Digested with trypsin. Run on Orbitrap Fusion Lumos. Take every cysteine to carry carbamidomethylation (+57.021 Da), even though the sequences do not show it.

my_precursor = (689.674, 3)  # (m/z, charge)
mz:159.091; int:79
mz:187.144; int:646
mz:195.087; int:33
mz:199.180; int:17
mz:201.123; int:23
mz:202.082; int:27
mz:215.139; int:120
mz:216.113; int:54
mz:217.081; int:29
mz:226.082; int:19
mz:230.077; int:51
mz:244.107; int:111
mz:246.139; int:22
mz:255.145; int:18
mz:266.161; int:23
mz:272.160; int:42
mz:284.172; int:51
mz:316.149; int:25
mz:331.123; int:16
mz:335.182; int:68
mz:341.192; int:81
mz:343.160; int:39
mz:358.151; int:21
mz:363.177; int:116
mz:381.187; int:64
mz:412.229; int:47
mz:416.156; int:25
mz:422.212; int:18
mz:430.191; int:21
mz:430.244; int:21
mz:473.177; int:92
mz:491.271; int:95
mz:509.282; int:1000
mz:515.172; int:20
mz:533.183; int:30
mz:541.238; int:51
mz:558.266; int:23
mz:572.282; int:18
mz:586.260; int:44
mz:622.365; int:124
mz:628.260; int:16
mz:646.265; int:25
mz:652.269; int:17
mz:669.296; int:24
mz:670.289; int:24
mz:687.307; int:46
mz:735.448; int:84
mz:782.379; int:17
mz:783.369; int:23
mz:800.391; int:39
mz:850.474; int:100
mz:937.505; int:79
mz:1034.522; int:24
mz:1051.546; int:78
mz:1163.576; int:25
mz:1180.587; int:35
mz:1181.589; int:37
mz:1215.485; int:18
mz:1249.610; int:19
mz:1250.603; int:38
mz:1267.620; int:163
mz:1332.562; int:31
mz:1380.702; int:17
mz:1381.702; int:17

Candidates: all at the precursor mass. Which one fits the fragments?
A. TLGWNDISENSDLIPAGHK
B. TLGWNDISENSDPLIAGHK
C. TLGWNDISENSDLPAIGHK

The answer is A. Tally of matched b and y ions: 19 for A, 16 for B and 16 for C.

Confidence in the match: very high, 99%
Interpreted peaks: immonium W = 159.091; a2 = 187.144; internal GH = 195.087; internal IS = 201.123; internal NS = 202.082; b2 = 215.139; internal GW-CO = 216.113; internal SE = 217.081; internal ND = 230.077; internal GW = 244.107; y5++ = 255.145; y2-H2O = 266.161; b3 = 272.160; y2 = 284.172; internal DIS = 316.149; internal SEN = 331.123; y3 = 341.192; internal NDI = 343.160; internal GWN = 358.151; internal PAGH = 363.177; y4 = 412.229; internal WND = 416.156; internal NDIS = 430.191; internal GWND = 473.177; y5 = 509.282; b5 = 572.282; y6 = 622.365; b6-H2O = 669.296; b6-NH3 = 670.289; b6 = 687.307; y7 = 735.448; b7-H2O = 782.379; b7-NH3 = 783.369; b7 = 800.391; y8 = 850.474; y9 = 937.505; y10-NH3 = 1034.522; y10 = 1051.546; y11-NH3 = 1163.576; y11 = 1180.587; y11 isotope = 1181.589; y12-H2O = 1249.610; y12-NH3 = 1250.603; y12 = 1267.620; b12 = 1332.562; y13 = 1380.702; y13 isotope = 1381.702